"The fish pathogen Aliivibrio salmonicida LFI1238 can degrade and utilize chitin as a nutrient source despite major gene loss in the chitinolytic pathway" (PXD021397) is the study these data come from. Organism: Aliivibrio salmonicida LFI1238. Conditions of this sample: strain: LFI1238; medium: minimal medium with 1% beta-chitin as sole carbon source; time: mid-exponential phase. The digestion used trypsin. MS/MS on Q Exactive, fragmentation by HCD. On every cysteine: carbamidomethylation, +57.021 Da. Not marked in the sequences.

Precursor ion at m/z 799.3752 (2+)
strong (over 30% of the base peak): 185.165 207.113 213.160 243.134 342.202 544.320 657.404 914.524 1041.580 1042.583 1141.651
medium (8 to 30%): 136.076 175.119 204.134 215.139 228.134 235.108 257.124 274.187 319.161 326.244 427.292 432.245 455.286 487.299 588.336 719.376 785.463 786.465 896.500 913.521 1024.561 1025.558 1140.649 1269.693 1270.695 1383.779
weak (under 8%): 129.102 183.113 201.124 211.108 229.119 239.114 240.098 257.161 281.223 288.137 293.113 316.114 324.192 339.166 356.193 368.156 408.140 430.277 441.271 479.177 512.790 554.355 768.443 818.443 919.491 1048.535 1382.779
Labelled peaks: 129.102 [y1-H2O], 136.076 [immonium Y], 204.134 [y2], 207.113 [a2], 235.108 [b2], 319.161 [y3], 432.245 [y4], 479.177 [b4], 588.336 [y6], 719.376 [y7], 818.443 [y8], 919.491 [y9], 1048.535 [y10]
Candidate peptides:
* AYEDAETVMGVIN(deam)GK (0.99)
Mods: deamidation on N13
Error: +1.1 ppm
Source protein: 30S ribosomal protein S1 (rpsA, B6EIY0)
Residues: 101-115
Species: Aliivibrio salmonicida
Precursor neutral mass: 1596.736 Da